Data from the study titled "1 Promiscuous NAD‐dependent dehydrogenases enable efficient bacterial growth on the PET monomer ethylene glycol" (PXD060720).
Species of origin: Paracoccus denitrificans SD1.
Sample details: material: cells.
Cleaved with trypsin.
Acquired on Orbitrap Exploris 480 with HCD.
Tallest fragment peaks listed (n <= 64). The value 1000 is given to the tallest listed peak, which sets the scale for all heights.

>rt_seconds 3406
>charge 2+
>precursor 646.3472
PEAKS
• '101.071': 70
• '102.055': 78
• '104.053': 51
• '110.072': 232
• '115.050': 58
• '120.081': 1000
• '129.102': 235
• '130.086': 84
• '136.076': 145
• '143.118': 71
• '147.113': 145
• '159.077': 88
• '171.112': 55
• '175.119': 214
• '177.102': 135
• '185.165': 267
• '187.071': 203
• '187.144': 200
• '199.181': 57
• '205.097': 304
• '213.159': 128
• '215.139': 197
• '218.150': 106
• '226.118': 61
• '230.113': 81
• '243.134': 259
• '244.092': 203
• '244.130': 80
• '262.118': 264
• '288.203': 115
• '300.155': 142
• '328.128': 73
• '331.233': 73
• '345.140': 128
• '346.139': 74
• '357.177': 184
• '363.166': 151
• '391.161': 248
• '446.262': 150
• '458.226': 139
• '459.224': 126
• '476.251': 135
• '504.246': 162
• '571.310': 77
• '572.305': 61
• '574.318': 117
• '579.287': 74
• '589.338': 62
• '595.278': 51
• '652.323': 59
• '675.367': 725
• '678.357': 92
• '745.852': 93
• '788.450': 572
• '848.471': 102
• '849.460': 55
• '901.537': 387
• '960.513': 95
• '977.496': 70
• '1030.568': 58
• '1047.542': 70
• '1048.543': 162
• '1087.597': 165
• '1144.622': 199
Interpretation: FGGELITQDIAK
P(correct): 99%
Not ruled out: none close
Elemental formula: C58H94N14O19 | Precursor error: -1.6 ppm | Matched intensity: 72% | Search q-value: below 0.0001 | Taxon: Paracoccus denitrificans | Measured neutral mass: 1290.680 Da
Peak annotations:
101.071	immonium Q
102.055	immonium E
115.050	internal GG
120.081	immonium F
129.102	y1-H2O
130.086	y1-NH3
147.113	y1
159.077	internal GE-CO
177.102	a2
187.071	internal GE
187.144	internal IT-CO
205.097	b2
215.139	internal IT
218.150	y2
230.113	internal TQ
243.134	internal EL
244.092	internal QD
262.118	b3
300.155	internal GEL
331.233	y3
345.140	internal TQD
357.177	internal QDI
363.166	a4
391.161	b4
446.262	y4
458.226	internal ITQD
476.251	a5
504.246	b5
574.318	y5
675.367	y6
788.450	y7
901.537	y8
1030.568	y9
1087.597	y10
1144.622	y11